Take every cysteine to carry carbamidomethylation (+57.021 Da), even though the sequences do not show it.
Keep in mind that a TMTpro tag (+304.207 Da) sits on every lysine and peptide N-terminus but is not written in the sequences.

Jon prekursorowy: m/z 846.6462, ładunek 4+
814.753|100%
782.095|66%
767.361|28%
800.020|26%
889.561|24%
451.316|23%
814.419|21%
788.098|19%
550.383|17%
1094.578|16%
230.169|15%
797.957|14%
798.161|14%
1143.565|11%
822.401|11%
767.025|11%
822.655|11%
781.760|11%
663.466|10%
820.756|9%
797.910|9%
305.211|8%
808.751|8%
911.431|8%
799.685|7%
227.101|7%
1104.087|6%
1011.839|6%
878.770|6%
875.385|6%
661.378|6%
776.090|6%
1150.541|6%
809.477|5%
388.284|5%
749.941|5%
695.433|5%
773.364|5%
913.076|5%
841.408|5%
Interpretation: LGADES(+79.97)EEEGRRGS(+79.97)LSNAGDPEIVK - long shot; alternatively LGADES(+79.97)EEEGRRGSLS(+79.97)NAGDPEIVK - long shot; alternatively LGADESEEEGRRGS(+79.97)LS(+79.97)NAGDPEIVK - long shot
Neutral mass: 3382.556 Da
Matched peaks under the best match:
814.753|100% unassigned
782.095|66% unassigned
767.361|28% unassigned
800.020|26% unassigned
889.561|24% y5
451.316|23% y1
814.419|21% unassigned
788.098|19% unassigned
550.383|17% y2
1094.578|16% unassigned
230.169|15% unassigned
797.957|14% unassigned
798.161|14% unassigned
1143.565|11% unassigned
822.401|11% unassigned
767.025|11% unassigned
822.655|11% unassigned
781.760|11% unassigned
663.466|10% y3
820.756|9% unassigned
797.910|9% unassigned
305.211|8% tag ion
808.751|8% unassigned
911.431|8% unassigned
799.685|7% unassigned
227.101|7% unassigned
1104.087|6% unassigned
1011.839|6% unassigned
878.770|6% unassigned
875.385|6% unassigned
661.378|6% b4
776.090|6% unassigned
1150.541|6% unassigned
809.477|5% unassigned
388.284|5% unassigned
749.941|5% unassigned
695.433|5% unassigned
773.364|5% unassigned
913.076|5% unassigned
841.408|5% unassigned

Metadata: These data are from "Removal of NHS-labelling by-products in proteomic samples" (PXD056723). Species listed for the study: Homo sapiens and Bos taurus. The sample: strain: Expi293; material: cell line tryptic peptides; treatment: pooled quench conditions; extract: phosphopeptide enriched (Zr IMAC); pooled channels: Tris, hydroxylamine, methylamine quench. Enzyme: trypsin. Precursors were fragmented using HCD; instrument: Orbitrap Ascend.